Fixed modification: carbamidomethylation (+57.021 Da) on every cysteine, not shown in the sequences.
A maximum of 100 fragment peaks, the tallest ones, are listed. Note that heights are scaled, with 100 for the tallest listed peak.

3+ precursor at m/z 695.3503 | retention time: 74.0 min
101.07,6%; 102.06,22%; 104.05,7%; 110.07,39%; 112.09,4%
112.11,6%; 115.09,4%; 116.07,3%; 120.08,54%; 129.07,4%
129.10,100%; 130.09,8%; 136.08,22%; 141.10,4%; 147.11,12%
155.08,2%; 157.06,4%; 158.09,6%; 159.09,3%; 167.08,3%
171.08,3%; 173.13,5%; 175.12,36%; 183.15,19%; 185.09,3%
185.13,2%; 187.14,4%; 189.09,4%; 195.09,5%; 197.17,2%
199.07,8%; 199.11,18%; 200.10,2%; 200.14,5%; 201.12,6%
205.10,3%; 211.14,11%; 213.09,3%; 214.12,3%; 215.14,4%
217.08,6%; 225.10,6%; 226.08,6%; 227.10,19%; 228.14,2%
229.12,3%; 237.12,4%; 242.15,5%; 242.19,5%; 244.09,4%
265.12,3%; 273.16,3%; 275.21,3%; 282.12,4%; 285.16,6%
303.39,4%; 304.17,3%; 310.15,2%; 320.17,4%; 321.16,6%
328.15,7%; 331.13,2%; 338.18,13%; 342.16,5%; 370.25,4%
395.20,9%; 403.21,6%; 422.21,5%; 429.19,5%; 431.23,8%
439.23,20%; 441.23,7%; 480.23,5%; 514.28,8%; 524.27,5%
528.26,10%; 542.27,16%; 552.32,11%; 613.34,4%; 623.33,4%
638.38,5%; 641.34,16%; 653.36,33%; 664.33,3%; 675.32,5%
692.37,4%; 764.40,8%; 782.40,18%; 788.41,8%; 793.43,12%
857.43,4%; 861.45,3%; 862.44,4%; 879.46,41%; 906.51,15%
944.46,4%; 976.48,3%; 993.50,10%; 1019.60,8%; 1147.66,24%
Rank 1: ISHGFVFSSENPETITYR
Conf.: 99%
Modifications: none | Formula: C94H138N24O30 | Precursor error: +13.4 ppm | Backbone bonds with an ion: 13 of 17 | Taxon: Felis catus | Neutral mass: 2083.029 Da
Peak identities:
120.08: F immonium
879.46: y7
110.07: H immonium
175.12: y1
653.36: y5
136.08: Y immonium
102.06: E immonium
439.23: y3
227.10: int PE
199.11: int PE-CO
782.40: y6
641.34: b6
542.27: b5
338.18: b3
552.32: y4
993.50: y8
395.20: b4
788.41: b7
431.23: y7-H2O^2+
764.40: y6-H2O
514.28: a5
328.15: int PET
441.23: int HGFV
201.12: b2
158.09: y1-NH3
321.16: y2-NH3
225.10: int SH
226.08: int EN-H2O
429.19: int SHGF
342.16: int HGF
195.09: int HG
173.13: a2
524.27: b5-H2O
422.21: y3-NH3
320.17: b3-H2O
237.12: int TY-CO
857.43: b8-H2O
623.33: b6-H2O
112.09: R-NH3 immonium
944.46: b9-H2O
187.14: int TI-CO
215.14: int TI
862.44: y7-H2O iso1
282.12: int SHG
244.09: int EN
861.45: y7-H2O
304.17: int GFV
976.48: y8-NH3
205.10: int GF
265.12: int TY
331.13: int SEN
Probably co-isolated: LKGAILTTMLATR, 2+, precursor 694.92. Ions: b2 242.19, b4 370.25, y7 793.43, y8 906.51, y11 1147.66

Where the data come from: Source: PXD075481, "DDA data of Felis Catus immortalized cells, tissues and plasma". Organism of origin: Felis catus. Sample conditions: material: brain tissue; health: healthy. Cleavage enzyme: trypsin. MS instrument: Q Exactive HF | fragmentation: HCD.